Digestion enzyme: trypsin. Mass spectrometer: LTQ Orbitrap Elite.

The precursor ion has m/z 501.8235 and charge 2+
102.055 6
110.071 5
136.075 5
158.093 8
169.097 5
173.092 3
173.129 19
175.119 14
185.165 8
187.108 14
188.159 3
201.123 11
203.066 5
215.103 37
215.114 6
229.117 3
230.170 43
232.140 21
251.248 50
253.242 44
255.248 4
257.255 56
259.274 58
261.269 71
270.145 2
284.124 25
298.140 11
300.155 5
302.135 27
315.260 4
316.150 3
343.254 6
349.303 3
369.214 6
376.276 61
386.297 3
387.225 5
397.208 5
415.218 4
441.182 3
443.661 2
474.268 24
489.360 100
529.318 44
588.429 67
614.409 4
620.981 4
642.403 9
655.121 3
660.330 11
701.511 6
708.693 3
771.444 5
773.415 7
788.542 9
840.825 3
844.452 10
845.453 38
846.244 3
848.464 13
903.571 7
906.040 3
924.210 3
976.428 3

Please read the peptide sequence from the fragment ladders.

The precursor appears at m/z 501.8235 with charge 2+; its neutral mass is 1001.632 Da.

y ladder, starting at 19.018 for water plus a proton, read from the C-terminus:
y1 376.276: +357.258 = K(+229.16)
y2 489.360: +113.084 = L/I
y3 588.429: +99.069 = V
y4 701.511: +113.082 = L/I
y5 788.542: +87.031 = S
y6 903.571: +115.029 = D
Subtract the last y ion from the whole peptide (MH+): 99.07 = V

Stepping through the b ions from the N-terminus, beginning from a proton (1.007):
b2 215.103: +214.096 = possibly D + V
b3 302.135: +87.032 = S
b4 415.218: +113.083 = L/I
Final b -> MH+ less water: 569.41 = an open gap

Sequence matched: VDSLVIK[TMT6plex] (theoretical mass 1001.632 Da). The steps do not tell L from I, so the letters chosen there are not shown by the ladders.

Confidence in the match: high, 95%
Annotated peaks:
489.360: y2
588.429: y3
376.276: y1
230.170: cleaved tag
215.103: b2
302.135: b3
284.124: b3-H2O
187.108: a2
298.140: int DSL-H2O
788.542: y5
903.571: y6
701.511: y4
387.225: a4
397.208: b4-H2O
415.218: b4
316.150: int DSL